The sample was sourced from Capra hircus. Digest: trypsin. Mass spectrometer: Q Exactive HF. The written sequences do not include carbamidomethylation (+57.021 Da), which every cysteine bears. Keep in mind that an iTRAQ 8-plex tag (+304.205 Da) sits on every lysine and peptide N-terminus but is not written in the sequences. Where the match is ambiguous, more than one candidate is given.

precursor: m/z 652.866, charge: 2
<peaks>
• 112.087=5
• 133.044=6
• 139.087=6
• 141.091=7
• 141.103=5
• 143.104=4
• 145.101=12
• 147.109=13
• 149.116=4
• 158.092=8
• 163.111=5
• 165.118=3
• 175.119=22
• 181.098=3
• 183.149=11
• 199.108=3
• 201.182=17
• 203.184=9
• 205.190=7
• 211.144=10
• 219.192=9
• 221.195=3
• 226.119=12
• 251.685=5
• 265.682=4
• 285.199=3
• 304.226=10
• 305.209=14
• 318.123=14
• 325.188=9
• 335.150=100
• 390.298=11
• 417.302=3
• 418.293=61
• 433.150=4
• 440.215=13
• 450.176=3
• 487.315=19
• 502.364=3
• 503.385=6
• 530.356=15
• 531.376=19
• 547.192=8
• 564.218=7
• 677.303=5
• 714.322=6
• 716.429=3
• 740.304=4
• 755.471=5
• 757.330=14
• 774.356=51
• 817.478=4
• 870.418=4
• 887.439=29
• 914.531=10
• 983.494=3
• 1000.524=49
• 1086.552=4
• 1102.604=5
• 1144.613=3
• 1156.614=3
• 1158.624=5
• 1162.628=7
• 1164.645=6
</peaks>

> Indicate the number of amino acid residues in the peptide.
Number of residues: 8.

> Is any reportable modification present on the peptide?
None.

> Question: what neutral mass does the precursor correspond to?
Using (m/z − 1.00728) × 2, the mass is 1303.717 Da.

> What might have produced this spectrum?
- LLPLNDCR: firm

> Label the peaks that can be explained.
y1 = 175.119 | y2 = 335.150 | y3 = 450.176 | y4 = 564.218 | y5 = 677.303 | y6 = 774.356 | y7 = 887.439 | b1 = 418.293 | b2 = 531.376 | y1-NH3 = 158.092 | y2-NH3 = 318.123 | y3-NH3 = 433.150 | y4-NH3 = 547.192 | y6-NH3 = 757.330 | y7-NH3 = 870.418 | a1 = 390.298 | a2 = 503.385 | internal LP-CO = 183.149 | internal LP = 211.144 | internal PLN = 325.188 | internal PLND = 440.215 | imm(R-NH3) = 112.087 | imm(C(cam)) = 133.044

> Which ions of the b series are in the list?
b1 and b2.

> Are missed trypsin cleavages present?
Zero.